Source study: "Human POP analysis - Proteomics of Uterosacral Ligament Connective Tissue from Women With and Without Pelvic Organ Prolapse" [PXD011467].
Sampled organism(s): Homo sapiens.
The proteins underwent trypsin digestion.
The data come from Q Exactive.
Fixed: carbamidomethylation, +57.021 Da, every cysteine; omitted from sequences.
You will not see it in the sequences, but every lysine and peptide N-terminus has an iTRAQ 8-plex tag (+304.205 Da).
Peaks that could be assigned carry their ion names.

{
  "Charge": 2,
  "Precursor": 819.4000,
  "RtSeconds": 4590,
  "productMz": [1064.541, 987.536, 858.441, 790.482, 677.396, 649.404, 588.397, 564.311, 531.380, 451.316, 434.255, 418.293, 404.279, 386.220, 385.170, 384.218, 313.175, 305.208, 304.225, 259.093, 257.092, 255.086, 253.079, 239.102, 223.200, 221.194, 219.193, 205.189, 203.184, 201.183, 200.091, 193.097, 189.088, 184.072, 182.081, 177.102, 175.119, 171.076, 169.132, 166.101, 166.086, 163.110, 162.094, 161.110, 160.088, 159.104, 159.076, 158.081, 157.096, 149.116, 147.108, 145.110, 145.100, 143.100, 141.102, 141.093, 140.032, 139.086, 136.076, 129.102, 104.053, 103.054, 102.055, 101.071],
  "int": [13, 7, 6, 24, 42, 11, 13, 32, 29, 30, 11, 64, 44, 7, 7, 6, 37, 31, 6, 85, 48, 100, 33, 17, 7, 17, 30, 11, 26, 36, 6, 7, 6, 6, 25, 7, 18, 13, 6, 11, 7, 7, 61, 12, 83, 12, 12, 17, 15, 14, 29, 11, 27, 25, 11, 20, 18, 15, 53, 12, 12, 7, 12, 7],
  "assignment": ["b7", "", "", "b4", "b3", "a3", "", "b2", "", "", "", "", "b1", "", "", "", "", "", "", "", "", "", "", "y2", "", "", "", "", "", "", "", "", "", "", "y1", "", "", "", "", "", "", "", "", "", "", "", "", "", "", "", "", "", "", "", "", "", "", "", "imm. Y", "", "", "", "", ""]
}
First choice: VCLIGCGFSTGY
Assignment confidence: 75%
Also possible: VCLLGCGFSTGY (25%)
The sequence fits with Ile and with Leu.
Measured neutral mass: 1636.785 Da